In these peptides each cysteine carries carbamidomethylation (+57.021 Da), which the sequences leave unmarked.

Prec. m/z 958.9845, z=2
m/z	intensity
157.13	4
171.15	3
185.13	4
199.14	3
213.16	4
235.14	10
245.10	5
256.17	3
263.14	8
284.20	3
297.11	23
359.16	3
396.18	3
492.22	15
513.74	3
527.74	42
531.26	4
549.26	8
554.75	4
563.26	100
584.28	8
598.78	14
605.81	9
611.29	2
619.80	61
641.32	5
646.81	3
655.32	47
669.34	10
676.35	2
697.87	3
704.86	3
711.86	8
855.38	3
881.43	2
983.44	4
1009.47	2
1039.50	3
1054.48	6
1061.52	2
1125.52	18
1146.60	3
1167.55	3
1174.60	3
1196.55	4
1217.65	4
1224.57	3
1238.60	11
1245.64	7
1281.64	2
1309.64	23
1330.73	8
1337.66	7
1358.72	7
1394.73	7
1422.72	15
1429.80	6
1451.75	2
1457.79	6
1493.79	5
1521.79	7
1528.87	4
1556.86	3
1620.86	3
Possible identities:
#1 LAPM[+15.9949]YYRGAQAAIVVYD [0.99]
Modified residues: oxidation on M4 | Monoisotopic mass: 1915.9502 Da | Precursor error: +2.2 ppm | Cleavages seen: 8 of 16 | Precursor neutral mass: 1915.954 Da
Explained peaks: 157.13: a(2); 185.13: b(2); 256.17: internal AAI; 284.20: internal AIV; 297.11: y(2); 396.18: y(3); 584.28: b(10)++; 611.29: b(11)-NH3++; 619.80: b(11)++; 646.81: b(12)-NH3++; 655.32: b(12)++; 711.86: b(13)++; 1039.50: b(9); 1167.55: b(10); 1174.60: b(11)-CH4SO; 1238.60: b(11); 1245.64: b(12)-CH4SO; 1281.64: a(12); 1309.64: b(12); 1358.72: b(13)-CH4SO; 1394.73: a(13); 1422.72: b(13); 1457.79: b(14)-CH4SO; 1493.79: a(14); 1521.79: b(14); 1556.86: b(15)-CH4SO; 1620.86: b(15)

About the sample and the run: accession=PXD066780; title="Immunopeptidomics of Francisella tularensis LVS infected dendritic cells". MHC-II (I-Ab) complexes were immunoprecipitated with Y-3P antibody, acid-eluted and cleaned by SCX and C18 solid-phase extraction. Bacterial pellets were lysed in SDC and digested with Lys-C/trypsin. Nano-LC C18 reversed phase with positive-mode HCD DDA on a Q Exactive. Prep note: protease digestion skipped. MS instrument: Q Exactive.